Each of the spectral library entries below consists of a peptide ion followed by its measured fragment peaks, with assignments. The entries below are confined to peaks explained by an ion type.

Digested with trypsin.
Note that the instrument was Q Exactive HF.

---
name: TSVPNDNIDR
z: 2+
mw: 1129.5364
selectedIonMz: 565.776
mz_values: [161.092, 171.076, 175.119, 189.086, 212.102, 270.145, 327.130, 517.271, 632.305, 746.342, 843.394]
intensity_values: [37, 48, 73, 71, 25, 33, 9, 37, 10, 38, 100]
ann: ["a2+", "b2-H2O+", "y1+", "b2+", "PN internal", "b3-H2O+", "PND internal", "y4+", "y5+", "y6+", "y7+"]
Confidence: 99%